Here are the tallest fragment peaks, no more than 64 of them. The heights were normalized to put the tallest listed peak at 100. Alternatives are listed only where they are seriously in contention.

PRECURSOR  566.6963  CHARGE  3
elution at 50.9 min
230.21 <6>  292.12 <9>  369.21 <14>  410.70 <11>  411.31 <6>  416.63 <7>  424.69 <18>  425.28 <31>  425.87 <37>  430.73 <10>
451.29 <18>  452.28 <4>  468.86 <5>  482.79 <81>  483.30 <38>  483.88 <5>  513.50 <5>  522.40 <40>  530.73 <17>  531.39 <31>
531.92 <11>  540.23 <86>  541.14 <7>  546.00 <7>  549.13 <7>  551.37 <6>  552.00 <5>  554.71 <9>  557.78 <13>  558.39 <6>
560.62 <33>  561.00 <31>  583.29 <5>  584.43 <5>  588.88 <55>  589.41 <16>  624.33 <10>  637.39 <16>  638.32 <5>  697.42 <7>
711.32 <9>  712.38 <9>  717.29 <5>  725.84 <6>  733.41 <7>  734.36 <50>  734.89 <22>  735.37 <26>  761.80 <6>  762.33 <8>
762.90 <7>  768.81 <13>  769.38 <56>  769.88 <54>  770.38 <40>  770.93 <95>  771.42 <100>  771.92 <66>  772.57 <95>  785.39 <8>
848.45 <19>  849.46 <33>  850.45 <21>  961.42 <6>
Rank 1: [TMTpro]-K[TMTpro]LNPDAK[TMTpro] - almost certain
Molecular formula: C58[13C]21H135N13[15N]6O20
Error: +0.8 ppm
Share of listed intensity explained: 29%
Backbone bonds with an ion: 6 of 6
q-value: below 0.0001
Protein match: Phosphate-binding protein (KY5_3809, A0A291QBG6)
Organism: Streptomyces formicae
Fragment ions: 451.29 [y1+], 522.40 [y2+], 637.39 [y3+], 734.36 [y4+], 848.45 [y5+], 424.69 [y5++], 961.42 [y6+], 369.21 [b1++], 425.87 [b2++], 482.79 [b3++], 531.39 [b4++], 588.88 [b5++], 624.33 [b6++], 560.62 [precursor-H2O+++], 452.28 [y1+ isotope], 638.32 [y3+ isotope]

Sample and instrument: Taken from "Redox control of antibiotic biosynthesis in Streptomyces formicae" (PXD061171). The biological material was derived from Streptomyces formicae. The sample: material: whole-cell biomass; medium: SFM agar; time: 5 days growth. Protease: trypsin. Instrument = Orbitrap Eclipse; fragmentation = CID. Fragment m/z values are accurate only to about 0.5.